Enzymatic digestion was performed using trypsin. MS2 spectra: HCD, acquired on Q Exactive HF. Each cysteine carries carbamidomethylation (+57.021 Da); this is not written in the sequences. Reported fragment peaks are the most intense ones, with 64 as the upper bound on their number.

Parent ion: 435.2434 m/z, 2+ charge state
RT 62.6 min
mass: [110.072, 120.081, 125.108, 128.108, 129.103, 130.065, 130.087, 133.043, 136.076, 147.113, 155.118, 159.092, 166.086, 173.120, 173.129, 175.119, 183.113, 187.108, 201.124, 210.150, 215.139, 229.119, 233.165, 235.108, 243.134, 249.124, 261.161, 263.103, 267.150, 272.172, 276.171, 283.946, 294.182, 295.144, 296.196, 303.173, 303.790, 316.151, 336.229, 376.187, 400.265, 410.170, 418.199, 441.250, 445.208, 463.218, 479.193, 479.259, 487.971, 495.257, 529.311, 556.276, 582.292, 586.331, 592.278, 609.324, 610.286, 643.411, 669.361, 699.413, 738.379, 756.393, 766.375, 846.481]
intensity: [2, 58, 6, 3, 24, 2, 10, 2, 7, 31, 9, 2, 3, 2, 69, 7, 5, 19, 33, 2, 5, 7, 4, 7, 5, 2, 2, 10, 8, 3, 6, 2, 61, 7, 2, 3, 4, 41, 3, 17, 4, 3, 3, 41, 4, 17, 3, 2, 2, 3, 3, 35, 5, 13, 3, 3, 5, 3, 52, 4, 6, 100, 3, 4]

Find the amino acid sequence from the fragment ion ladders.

The precursor at m/z 435.2434, charge 2+, has a neutral mass of 868.472 Da.

y ladder as read from the C-terminus, with water plus a proton (19.018) as the base:
y1 147.113: +128.095 = K
y2 294.182: +147.069 = F
y3 441.250: +147.068 = F
y4 556.276: +115.026 = D
y5 669.361: +113.085 = L/I
y6 756.393: +87.032 = S
Remainder from the last y ion to MH+: 113.09 = L/I

The matched peptide is LSLDFFK, calculated mass 868.469 Da. The ladders do not distinguish L from I.

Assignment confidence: very high, 99%
Annotated peaks: 756.39 is y6; 173.13 is a2; 294.18 is y2; 120.08 is Imm-F; 669.36 is y5; 441.25 is y3; 316.15 is SLD internal; 556.28 is y4; 201.12 is b2; 147.11 is y1; 129.10 is y1-H2O; 376.19 is LDF internal; 463.22 is SLDF internal; 130.09 is y1-NH3; 263.10 is DF internal; 267.15 is FF-CO internal; 235.11 is DF-CO internal; 229.12 is LD internal; 295.14 is FF internal; 738.38 is y6-H2O; 276.17 is y2-H2O; 183.11 is b2-H2O; 410.17 is DFF internal; 296.20 is b3-H2O